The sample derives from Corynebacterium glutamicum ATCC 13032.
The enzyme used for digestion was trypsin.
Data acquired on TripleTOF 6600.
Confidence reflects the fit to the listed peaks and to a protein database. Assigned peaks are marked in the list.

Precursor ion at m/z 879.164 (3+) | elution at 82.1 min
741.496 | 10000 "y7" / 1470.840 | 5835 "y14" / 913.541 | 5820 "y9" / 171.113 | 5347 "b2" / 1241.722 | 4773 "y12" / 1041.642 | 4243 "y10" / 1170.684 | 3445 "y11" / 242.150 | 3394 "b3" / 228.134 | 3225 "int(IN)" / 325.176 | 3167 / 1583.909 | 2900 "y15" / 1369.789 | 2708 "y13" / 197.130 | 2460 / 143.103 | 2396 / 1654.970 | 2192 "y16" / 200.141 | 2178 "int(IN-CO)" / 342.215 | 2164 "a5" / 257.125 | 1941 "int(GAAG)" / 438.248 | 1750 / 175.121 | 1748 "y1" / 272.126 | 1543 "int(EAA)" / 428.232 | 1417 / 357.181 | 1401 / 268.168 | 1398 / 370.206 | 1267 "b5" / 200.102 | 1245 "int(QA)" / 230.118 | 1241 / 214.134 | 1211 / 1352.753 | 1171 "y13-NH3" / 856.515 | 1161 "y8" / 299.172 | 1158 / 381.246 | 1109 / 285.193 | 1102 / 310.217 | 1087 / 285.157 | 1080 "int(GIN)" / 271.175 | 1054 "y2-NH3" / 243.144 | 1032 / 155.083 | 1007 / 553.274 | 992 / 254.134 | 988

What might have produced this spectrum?
LGAAGINIEAAALTQAEKGDGAVLILR - confident, 99%

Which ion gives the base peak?
The peak at m/z 741.496 belongs to y7, i.e. the last 7 residues (GAVLILR), charge 1+.